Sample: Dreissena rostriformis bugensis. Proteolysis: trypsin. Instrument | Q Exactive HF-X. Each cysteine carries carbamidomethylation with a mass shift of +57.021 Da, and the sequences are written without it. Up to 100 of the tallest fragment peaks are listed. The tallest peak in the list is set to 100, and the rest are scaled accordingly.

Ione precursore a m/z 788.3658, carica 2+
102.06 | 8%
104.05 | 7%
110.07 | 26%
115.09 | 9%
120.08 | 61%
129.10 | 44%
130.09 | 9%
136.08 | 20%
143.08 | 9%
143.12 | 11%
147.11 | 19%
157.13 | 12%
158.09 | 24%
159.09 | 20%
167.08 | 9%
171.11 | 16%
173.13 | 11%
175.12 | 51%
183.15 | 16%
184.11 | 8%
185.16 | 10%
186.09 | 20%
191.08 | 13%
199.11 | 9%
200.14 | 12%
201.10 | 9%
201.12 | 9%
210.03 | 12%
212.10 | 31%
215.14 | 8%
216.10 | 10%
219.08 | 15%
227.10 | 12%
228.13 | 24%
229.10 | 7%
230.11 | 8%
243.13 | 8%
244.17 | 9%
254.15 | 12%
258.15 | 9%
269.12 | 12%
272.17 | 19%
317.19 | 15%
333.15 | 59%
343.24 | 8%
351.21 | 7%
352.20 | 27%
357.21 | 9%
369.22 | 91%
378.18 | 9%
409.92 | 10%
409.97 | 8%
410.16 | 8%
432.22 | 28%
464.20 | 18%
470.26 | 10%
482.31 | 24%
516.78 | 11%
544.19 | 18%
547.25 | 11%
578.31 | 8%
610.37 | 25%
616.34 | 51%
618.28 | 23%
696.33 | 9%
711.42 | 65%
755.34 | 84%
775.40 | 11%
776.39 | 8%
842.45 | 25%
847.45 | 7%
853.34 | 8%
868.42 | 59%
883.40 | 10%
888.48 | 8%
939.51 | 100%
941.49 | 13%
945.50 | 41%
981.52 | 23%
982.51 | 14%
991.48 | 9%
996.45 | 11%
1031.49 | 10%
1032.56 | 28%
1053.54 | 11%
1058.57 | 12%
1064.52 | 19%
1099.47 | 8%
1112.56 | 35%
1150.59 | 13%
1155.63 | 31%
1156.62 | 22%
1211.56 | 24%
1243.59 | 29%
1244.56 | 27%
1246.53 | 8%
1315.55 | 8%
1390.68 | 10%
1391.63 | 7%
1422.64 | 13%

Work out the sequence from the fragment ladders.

A neutral mass of 1574.717 Da follows from the precursor at m/z 788.3658 with charge 2+.

Reading the y ions from the C-terminus, with water plus a proton (19.018) as the start:
y1 175.12: +156.10 = R
y3 432.22: +257.10 = a mass that would fit A + W, or C(+57.02) + P, or E + Q
y4 547.25: +115.03 = D
y5 618.28: +71.03 = A
y6 755.34: +137.06 = H
y7 868.42: +113.08 = L/I
y8 981.52: +113.10 = L/I
y9 1112.56: +131.04 = M
y10 1243.59: +131.03 = M
Delta (MH+ - last y): 332.13 = a gap of unknown composition

b ions in order from the N-terminus, measured from a proton (1.007):
b2 186.09: +185.08 = a mass that would fit A + N, or G + Q
b3 333.15: +147.06 = F
b4 464.20: +131.05 = M

Sequence with mass gaps: {185.08}FMMLLHAD{257.10}R. L is written for L/I.

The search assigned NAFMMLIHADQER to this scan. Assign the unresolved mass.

The gap of 185.08 is NA, calculated 185.080.
The gap of 257.10 is QE, calculated 257.101.
Total: 1574.733 Da calculated, 1574.717 Da from the precursor.

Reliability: fairly high
Ion assignments:
y1 +R: 175.12
y3 +QE: 432.22
y4 +D: 547.25
y5 +A: 618.28
y6 +H: 755.34
y6^2: 378.18
y7 +I: 868.42
y8 +L: 981.52
y9 +M: 1112.56
y10 +M: 1243.59
y11 +F: 1390.68
b2 +NA: 186.09
b3 +F: 333.15
b4 +M: 464.20
a2: 158.09
FMM internal: 410.16
immonium E: 102.06
immonium M: 104.05
immonium H: 110.07
immonium F: 120.08
Further peaks fit a co-eluting peptide: IGLTWHCQTGGPNPMTQLPPR/3 at m/z 787.73, with b2 171.11, y3 369.22, y4 482.31, y5 610.37, y6 711.42, y8 939.51, b11 1211.56